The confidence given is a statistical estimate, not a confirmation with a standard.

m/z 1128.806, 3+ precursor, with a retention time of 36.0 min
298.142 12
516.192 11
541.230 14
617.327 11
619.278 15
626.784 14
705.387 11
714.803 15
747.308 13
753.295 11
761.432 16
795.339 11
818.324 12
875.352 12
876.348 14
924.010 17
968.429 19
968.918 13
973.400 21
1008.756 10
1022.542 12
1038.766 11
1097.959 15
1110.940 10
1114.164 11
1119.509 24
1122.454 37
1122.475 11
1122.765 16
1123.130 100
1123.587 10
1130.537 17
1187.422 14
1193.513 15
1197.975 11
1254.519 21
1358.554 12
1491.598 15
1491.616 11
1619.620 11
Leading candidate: EGSSEKEEGEQEEGETEAEAEGEEAEAKEEK selected as M+1 (toss-up)
Peak annotations: 1119.509: y10, 968.429: y18²⁺, 1254.519: y23²⁺, 747.308: b7, 876.348: b8 +E, 753.295: b14²⁺, 1122.454: parent-H2O³⁺, 516.192: internal EQEE

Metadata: Species sampled: Homo sapiens. Cleaved with trypsin. The data come from timsTOF Pro.